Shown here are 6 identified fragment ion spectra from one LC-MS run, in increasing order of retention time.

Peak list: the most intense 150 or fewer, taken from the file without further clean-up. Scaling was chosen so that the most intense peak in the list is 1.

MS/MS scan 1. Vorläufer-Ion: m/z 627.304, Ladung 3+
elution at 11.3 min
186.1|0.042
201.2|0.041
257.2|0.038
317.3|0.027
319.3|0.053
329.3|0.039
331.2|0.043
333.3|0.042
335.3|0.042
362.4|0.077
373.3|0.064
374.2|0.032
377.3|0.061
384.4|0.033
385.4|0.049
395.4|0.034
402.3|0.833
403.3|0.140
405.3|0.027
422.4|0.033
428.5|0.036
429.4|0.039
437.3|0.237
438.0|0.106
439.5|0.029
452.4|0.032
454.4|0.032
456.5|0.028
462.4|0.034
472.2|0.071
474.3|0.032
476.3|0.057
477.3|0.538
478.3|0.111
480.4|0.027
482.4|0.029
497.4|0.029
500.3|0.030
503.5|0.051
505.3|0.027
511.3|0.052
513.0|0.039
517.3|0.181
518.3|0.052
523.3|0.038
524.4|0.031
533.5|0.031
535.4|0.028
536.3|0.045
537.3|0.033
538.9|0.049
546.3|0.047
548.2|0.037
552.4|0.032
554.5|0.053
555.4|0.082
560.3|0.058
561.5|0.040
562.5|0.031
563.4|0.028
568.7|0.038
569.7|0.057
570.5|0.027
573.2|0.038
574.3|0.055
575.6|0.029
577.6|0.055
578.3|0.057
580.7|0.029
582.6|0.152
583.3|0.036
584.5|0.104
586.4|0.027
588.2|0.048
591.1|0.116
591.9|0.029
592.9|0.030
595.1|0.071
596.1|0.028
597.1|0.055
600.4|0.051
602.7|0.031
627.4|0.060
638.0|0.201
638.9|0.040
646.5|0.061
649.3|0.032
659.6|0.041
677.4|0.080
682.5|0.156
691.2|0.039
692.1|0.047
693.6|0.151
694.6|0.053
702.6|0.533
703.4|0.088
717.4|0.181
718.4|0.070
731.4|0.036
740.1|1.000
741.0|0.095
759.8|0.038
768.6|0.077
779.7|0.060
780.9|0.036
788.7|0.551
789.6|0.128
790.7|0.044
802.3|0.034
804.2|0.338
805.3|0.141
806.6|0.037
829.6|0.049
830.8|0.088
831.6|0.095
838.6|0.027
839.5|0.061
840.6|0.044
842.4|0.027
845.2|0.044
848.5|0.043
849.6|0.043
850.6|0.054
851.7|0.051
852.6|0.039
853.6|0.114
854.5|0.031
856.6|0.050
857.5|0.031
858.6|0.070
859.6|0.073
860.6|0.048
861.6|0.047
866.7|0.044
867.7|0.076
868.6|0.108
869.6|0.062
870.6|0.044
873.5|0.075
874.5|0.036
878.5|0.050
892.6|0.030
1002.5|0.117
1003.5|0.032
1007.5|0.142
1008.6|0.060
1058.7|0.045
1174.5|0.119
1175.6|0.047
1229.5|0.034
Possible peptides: {"[+304.2054]-GDEAQSDRAEDGAVR": "99%"}
Calculated mass: 1878.8975 Da | Bonds covered: 11 of 14 | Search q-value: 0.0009
Marked peaks: y4+ (402.3) | y5+ (517.3) | y7+ (717.4) | y8+ (873.5) | y8++ (437.3) | y12++ (638.0) | y13++ (702.6) | b1+ (362.4) | b2+ (477.3) | b4+ (677.4) | b6+ (892.6) | b7+ (1007.5) | b8++ (582.6) | b10++ (682.5) | b11++ (740.1) | b13++ (804.2) | b14++ (853.6) | y13-H2O++ (693.6) | a3+ (578.3) | y4+ 13C (403.3) | b2+ 13C (478.3) | y5+ 13C (518.3) | y7+ 13C (718.4) | b7+ 13C (1008.6)

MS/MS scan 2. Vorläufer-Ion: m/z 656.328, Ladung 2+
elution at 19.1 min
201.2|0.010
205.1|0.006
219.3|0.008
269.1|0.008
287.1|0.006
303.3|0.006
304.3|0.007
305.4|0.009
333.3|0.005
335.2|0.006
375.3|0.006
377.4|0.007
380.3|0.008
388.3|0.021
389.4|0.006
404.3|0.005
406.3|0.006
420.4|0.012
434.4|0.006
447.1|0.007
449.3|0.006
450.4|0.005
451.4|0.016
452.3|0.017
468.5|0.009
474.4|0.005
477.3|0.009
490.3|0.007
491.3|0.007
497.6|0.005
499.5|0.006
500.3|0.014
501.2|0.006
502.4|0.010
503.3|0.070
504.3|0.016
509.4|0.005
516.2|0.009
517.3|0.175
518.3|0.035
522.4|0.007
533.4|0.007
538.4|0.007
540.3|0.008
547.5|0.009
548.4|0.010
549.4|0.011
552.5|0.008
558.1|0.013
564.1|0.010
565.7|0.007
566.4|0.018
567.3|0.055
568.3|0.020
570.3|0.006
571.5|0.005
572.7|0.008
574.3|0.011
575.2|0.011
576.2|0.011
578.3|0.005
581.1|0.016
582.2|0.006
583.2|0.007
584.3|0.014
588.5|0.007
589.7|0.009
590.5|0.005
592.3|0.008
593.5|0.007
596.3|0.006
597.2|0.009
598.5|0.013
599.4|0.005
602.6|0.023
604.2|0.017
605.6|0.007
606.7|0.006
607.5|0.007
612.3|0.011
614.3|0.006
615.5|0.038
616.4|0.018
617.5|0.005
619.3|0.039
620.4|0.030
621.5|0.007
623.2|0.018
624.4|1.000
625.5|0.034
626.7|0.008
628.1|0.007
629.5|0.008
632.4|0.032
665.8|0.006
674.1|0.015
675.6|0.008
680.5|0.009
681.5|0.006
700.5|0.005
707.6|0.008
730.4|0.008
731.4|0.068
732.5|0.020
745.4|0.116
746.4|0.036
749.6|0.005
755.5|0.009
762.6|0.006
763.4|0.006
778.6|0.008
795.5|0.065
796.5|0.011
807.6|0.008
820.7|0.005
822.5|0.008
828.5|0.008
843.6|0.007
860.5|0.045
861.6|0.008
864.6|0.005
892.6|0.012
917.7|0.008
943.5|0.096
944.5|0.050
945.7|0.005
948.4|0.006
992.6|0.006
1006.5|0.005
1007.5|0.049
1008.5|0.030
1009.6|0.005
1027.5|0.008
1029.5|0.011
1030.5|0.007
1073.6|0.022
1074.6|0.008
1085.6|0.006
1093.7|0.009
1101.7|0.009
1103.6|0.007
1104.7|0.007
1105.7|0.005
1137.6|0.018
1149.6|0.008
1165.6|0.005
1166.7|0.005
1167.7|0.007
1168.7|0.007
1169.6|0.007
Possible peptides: {"[+304.2054]-M[+15.9949]DIDNVER": "99%"}
Calculated mass: 1310.6443 Da | Bonds covered: 4 of 7 | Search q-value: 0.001
Marked peaks: y4+ (517.3) | y5+ (632.4) | y6+ (745.4) | y7+ (860.5) | b2+ (567.3) | b4+ (795.5) | y5-NH3+ (615.5) | y4+ 13C (518.3) | b2+ 13C (568.3) | y5-NH3+ 13C (616.4) | y6+ 13C (746.4) | b4+ 13C (796.5) | y7+ 13C (861.6)

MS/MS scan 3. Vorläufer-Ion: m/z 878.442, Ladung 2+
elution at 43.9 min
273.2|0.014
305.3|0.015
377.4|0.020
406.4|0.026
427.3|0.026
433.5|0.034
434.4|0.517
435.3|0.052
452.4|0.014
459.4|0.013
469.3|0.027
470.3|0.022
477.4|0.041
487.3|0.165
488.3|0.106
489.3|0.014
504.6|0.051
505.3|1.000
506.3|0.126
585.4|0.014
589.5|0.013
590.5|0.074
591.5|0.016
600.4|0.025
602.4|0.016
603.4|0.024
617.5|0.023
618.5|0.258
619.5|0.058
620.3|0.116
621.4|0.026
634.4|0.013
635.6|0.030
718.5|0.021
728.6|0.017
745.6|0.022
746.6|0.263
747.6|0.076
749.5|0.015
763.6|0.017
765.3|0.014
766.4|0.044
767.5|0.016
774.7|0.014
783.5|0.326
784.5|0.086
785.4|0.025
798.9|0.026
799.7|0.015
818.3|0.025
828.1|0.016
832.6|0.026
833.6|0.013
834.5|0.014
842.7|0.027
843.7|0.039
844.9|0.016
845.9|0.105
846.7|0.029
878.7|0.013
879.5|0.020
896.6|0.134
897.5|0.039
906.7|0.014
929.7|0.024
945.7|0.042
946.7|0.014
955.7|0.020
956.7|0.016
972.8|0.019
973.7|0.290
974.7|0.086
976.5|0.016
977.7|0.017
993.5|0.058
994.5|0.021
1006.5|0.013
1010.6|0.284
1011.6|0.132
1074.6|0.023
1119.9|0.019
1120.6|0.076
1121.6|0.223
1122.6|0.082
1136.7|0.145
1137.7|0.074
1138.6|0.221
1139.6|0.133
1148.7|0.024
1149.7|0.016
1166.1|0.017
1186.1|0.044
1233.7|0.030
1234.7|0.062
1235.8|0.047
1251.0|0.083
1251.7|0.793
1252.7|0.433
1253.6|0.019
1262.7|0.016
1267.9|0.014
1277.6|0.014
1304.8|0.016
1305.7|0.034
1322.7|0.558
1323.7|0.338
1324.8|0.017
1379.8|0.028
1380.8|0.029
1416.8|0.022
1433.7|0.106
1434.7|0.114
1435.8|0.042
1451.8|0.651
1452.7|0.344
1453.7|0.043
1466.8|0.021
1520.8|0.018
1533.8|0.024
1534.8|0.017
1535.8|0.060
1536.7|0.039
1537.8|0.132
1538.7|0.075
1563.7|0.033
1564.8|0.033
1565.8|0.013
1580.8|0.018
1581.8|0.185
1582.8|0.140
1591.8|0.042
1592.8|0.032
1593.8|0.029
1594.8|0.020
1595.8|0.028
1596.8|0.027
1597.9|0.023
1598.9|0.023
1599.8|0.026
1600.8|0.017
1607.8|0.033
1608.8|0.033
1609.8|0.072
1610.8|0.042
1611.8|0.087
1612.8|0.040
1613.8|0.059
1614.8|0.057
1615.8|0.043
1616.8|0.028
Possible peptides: {"[+304.2054]-EALQNIYDQSDR": "99%"}
Calculated mass: 1754.8742 Da | Bonds covered: 11 of 11 | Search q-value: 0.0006
Marked peaks: y4+ (505.3) | y5+ (620.3) | y6+ (783.5) | y7+ (896.6) | y8+ (1010.6) | y9+ (1138.6) | y10+ (1251.7) | y11+ (1322.7) | b1+ (434.4) | b3+ (618.5) | b4+ (746.6) | b6+ (973.7) | b7+ (1136.7) | b9+ (1379.8) | b10+ (1466.8) | b11+ (1581.8) | y5-NH3+ (603.4) | y6-NH3+ (766.4) | y8-NH3+ (993.5) | y9-H2O+ (1120.6) | y9-NH3+ (1121.6) | y11-NH3+ (1305.7) | b3-H2O+ (600.4) | b5-NH3+ (843.7) | a1+ (406.4) | a2+ (477.4) | a3+ (590.5) | a4+ (718.5) | a5+ (832.6) | y4-H2O+ or b2-H2O+ (487.3) | b1+ 13C (435.3) | y4+ 13C (506.3) | b3+ 13C (619.5) | y5+ 13C (621.4) | b4+ 13C (747.6) | y6-NH3+ 13C (767.5) | y6+ 13C (784.5) | b5-NH3+ 13C (844.9) | y7+ 13C (897.5) | b6+ 13C (974.7) | y8-NH3+ 13C (994.5) | y8+ 13C (1011.6) | y9-NH3+ 13C (1122.6) | b7+ 13C (1137.7) | y9+ 13C (1139.6) | y10+ 13C (1252.7) | y11+ 13C (1323.7) | b9+ 13C (1380.8) | b11+ 13C (1582.8)

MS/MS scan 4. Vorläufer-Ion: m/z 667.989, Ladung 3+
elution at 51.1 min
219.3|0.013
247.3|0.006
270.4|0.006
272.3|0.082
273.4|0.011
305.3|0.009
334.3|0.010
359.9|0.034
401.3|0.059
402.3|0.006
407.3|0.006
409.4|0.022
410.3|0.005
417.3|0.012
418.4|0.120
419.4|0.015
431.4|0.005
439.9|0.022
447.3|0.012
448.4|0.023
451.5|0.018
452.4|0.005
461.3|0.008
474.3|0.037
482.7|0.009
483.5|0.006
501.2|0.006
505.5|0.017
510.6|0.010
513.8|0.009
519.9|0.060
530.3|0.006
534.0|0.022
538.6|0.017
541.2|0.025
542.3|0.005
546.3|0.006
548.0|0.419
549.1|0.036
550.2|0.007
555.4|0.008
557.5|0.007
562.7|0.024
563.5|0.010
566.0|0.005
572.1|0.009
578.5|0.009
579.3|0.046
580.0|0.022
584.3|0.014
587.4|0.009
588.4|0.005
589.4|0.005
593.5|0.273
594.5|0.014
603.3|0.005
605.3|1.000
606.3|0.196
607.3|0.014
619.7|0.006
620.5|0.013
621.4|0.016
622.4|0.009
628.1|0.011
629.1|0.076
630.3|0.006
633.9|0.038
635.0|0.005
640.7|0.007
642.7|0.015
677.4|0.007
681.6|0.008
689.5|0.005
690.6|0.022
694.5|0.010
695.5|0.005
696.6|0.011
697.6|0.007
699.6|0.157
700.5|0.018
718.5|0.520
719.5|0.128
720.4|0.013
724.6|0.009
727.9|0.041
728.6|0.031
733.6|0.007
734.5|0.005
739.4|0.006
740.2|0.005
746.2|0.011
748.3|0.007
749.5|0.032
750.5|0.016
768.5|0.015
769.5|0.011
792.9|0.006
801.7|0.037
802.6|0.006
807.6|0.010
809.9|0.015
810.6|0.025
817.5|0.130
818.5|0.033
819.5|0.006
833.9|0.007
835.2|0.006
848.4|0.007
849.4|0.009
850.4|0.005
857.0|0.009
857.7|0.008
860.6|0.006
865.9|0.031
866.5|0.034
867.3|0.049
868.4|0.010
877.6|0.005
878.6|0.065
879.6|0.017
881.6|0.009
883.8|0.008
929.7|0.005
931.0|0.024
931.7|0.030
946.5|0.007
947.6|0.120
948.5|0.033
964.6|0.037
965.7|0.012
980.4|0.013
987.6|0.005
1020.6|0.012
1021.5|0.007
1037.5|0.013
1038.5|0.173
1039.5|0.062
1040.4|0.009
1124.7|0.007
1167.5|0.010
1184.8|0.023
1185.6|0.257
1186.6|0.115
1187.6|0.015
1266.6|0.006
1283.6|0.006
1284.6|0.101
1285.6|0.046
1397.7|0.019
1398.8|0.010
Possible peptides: {"[+304.2054]-ISDEEC[+57.0215]FVLGM[+15.9949]EPR": "99%"}
Calculated mass: 2000.9490 Da | Bonds covered: 9 of 13 | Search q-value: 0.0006
Marked peaks: y2+ (272.3) | y3+ (401.3) | y5+ (605.3) | y6+ (718.5) | y6++ (359.9) | y7+ (817.5) | y7++ (409.4) | y8+ (964.6) | b1+ (418.4) | b5+ (878.6) | b6+ (1038.5) | b7+ (1185.6) | b7++ (593.5) | b8+ (1284.6) | b9++ (699.6) | b10++ (727.9) | b12++ (865.9) | y8-NH3+ (947.6) | b8-H2O++ (633.9) | b9-H2O++ (690.6) | y3+ 13C (402.3) | b1+ 13C (419.4) | y5+ 13C (606.3) | y6+ 13C (719.5) | y7+ 13C (818.5) | b5+ 13C (879.6) | y8-NH3+ 13C (948.5) | y8+ 13C (965.7) | b6+ 13C (1039.5) | b7+ 13C (1186.6) | b8+ 13C (1285.6)

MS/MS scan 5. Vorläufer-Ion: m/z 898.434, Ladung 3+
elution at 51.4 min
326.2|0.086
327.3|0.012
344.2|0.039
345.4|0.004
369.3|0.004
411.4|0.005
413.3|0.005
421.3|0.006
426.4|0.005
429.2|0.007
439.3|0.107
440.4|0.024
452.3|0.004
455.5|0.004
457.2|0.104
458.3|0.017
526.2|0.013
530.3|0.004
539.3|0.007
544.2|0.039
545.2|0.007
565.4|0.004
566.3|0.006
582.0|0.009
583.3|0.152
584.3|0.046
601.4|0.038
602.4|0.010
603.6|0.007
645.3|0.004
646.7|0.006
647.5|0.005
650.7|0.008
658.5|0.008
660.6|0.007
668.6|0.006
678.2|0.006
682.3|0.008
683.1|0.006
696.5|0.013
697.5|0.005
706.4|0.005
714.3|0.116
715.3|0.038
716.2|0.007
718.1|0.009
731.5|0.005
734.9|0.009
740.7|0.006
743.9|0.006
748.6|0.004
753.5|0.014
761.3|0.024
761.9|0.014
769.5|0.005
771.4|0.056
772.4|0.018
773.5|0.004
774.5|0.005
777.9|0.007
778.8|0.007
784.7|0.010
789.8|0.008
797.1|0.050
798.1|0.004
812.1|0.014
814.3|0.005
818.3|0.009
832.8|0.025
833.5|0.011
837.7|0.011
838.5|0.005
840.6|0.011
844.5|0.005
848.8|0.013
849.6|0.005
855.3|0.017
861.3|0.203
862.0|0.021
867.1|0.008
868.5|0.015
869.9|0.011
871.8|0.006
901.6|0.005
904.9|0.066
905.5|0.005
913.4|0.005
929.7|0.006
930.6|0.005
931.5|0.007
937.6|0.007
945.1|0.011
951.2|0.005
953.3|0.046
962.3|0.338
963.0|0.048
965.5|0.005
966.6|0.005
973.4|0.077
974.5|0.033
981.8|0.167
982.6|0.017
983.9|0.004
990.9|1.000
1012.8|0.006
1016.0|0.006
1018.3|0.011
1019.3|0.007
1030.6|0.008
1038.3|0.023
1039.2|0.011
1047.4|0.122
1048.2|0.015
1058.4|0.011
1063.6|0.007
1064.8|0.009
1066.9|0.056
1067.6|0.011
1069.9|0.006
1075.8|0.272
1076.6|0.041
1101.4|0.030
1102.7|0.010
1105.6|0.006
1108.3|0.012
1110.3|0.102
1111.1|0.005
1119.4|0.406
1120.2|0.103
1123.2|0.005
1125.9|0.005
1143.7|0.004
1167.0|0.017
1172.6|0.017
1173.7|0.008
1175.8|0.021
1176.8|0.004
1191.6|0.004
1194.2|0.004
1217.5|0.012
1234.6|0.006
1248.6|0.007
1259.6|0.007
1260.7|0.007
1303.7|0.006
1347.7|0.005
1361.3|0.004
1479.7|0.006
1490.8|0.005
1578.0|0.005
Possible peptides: {"[+42.0106]-AETLSGLGDSGAASAAAVSSAASETGTRR": "90%"}
Calculated mass: 2692.2900 Da | Bonds covered: 11 of 28 | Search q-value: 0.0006
Marked peaks: y8++ (439.3) | y16++ (761.3) | y17++ (797.1) | y18++ (832.8) | y19++ (861.3) | y21++ (962.3) | y22++ (990.9) | y23++ (1047.4) | y24++ (1075.8) | y25++ (1119.4) | y26++ (1175.8) | b3+ (344.2) | b4+ (457.2) | b5+ (544.2) | b6+ (601.4) | b7+ (714.3) | b8+ (771.4) | b10+ (973.4) | b12+ (1101.4) | b3-H2O+ (326.2) | b6-H2O+ (583.3) | y22-H2O++ or y22-NH3++ (981.8) | y25-H2O++ or y25-NH3++ (1110.3) | b4+ 13C (458.3) | b5+ 13C (545.2) | b6-H2O+ 13C (584.3) | b6+ 13C (602.4) | b7+ 13C (715.3) | b8+ 13C (772.4) | b10+ 13C (974.5)

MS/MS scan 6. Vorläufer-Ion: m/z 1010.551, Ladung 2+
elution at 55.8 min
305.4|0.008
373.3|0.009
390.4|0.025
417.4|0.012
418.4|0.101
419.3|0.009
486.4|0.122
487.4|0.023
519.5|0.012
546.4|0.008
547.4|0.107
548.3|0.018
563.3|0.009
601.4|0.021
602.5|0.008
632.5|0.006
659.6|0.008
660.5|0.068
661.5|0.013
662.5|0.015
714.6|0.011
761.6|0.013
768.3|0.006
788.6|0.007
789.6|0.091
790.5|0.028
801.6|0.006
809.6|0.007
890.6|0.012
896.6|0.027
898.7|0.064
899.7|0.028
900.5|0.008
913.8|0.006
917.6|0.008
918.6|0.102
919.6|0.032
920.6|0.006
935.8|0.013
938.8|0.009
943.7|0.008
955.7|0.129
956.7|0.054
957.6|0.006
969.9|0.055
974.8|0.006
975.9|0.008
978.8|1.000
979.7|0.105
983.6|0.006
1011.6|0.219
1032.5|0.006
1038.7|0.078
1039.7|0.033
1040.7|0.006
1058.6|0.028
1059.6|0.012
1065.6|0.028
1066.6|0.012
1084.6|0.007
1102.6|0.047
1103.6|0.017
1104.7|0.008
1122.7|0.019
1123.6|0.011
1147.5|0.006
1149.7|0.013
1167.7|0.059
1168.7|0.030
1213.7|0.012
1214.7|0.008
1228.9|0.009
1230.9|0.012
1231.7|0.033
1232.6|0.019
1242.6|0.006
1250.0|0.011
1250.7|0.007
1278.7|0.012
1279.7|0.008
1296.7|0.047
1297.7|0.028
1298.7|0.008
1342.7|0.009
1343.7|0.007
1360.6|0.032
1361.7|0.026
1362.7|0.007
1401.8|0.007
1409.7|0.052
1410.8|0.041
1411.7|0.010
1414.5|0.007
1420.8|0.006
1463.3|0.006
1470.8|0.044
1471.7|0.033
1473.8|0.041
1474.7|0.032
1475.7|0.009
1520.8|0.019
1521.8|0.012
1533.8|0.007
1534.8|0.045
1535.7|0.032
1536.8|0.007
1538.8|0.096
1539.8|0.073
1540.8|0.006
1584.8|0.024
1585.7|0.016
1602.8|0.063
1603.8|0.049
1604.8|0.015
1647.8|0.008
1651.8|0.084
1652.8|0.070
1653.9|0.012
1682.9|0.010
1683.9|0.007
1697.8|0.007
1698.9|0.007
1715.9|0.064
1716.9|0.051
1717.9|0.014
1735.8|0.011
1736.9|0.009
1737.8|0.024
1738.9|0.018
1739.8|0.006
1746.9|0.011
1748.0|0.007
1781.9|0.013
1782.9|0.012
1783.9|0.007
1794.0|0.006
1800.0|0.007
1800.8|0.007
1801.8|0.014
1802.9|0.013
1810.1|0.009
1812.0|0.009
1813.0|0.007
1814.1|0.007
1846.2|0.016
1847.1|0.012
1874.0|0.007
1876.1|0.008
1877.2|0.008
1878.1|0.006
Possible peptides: {"[+304.2054]-IELEEM[+15.9949]GPSLDLVVR": "99%"}
Calculated mass: 2019.0865 Da | Bonds covered: 9 of 14 | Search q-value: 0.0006
Marked peaks: y4+ (486.4) | y5+ (601.4) | y8+ (898.7) | y9+ (955.7) | y10+ (1102.6) | y11+ (1231.7) | y12+ (1360.6) | y13+ (1473.8) | y14+ (1602.8) | b1+ (418.4) | b2+ (547.4) | b3+ (660.5) | b4+ (789.6) | b5+ (918.6) | b6+ (1065.6) | b11+ (1534.8) | y14-H2O+ (1584.8) | a1+ (390.4) | b1+ 13C (419.3) | y4+ 13C (487.4) | b2+ 13C (548.3) | y5+ 13C (602.5) | b3+ 13C (661.5) | b4+ 13C (790.5) | y8+ 13C (899.7) | b5+ 13C (919.6) | y9+ 13C (956.7) | b6+ 13C (1066.6) | y10+ 13C (1103.6) | y11+ 13C (1232.6) | y12+ 13C (1361.7) | y13+ 13C (1474.7) | b11+ 13C (1535.7) | y14-H2O+ 13C (1585.7) | y14+ 13C (1603.8)

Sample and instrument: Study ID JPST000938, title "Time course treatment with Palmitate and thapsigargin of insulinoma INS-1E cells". Origin (species): Rattus rattus. Peptides were generated by digestion with trypsin. MS/MS on LTQ Orbitrap Velos, fragmentation by CID. The fragment scans are low resolution (about ±0.5 m/z).